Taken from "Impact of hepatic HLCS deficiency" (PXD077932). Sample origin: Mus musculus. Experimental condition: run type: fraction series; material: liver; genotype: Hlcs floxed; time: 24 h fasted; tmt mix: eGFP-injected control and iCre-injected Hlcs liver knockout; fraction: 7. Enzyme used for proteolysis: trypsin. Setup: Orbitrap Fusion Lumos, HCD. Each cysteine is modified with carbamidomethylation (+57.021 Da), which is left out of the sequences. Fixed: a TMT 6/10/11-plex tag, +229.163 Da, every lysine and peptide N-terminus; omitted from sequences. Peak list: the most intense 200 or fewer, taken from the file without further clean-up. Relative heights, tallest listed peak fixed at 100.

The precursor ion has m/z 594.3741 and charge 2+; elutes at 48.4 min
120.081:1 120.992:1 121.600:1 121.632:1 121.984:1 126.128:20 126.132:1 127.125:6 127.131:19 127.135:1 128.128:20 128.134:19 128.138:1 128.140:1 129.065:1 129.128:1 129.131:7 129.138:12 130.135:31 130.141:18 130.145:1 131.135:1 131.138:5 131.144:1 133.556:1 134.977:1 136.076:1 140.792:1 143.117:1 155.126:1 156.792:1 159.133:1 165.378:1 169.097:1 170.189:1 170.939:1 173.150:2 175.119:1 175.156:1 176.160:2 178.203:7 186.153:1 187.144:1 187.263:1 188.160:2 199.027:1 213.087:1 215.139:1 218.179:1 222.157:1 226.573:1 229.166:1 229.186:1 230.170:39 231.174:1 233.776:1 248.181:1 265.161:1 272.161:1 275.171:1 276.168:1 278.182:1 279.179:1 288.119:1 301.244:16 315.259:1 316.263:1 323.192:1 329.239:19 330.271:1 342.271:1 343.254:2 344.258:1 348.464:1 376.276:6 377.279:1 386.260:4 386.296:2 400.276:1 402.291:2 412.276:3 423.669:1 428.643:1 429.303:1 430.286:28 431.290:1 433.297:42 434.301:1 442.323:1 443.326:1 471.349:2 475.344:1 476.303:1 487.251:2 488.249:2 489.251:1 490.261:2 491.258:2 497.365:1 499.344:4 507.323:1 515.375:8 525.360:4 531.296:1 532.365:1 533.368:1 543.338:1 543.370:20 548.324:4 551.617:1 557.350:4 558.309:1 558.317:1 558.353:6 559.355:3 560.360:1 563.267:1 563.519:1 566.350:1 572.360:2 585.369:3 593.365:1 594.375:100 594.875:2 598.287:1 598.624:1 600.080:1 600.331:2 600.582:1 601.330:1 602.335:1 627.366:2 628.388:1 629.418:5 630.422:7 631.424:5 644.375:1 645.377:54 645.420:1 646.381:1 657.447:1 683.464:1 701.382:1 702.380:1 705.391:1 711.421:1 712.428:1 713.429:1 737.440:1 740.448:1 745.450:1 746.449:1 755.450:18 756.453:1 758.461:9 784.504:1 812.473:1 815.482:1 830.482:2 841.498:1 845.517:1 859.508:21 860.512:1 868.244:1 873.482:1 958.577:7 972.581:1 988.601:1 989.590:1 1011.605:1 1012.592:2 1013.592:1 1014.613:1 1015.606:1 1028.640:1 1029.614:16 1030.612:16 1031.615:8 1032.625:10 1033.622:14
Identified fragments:
mz,ion
376.276,y1 +K
433.297,y2 +G
548.324,y3 +D
645.377,y4 +P
323.192,y4^2+
758.461,y5 +L
859.508,y6 +T
329.239,b1 +V
430.286,b2 +T
543.370,b3 +L
755.450,b5 +PD
812.473,b6 +G
531.296,y3-NH3
627.366,y4-H2O
740.448,y5-H2O
841.498,y6-H2O
412.276,b2-H2O
525.360,b3-H2O
737.440,b5-H2O
301.244,a1
402.291,a2
515.375,a3
585.369,precursor-H2O^2+
594.375,precursor^2+
187.144,TL-CO internal
213.087,PD internal
215.139,TL internal
230.170,intact tag
126.128,tag reporter
126.132,tag reporter
127.125,tag reporter
127.131,tag reporter
127.135,tag reporter
128.128,tag reporter
128.134,tag reporter
128.138,tag reporter
128.140,tag reporter
129.128,tag reporter
129.131,tag reporter
129.138,tag reporter
130.135,tag reporter
130.141,tag reporter
130.145,tag reporter
131.135,tag reporter
131.138,tag reporter
131.144,tag reporter
231.174,intact tag M+1
377.279,y1 M+1
431.290,b2 M+1
434.301,y2 M+1
594.875,precursor^2+ M+1
646.381,y4 M+1
756.453,b5 M+1
860.512,y6 M+1
Best candidate: VTLPDGK (99%)
PTMs: only the fixed ones | Formula: C48[13C]8H96N10[15N]2O15 | Calculated mass: 1186.7327 Da | Backbone bonds with an ion: 6 of 6 | Order taken from the database: none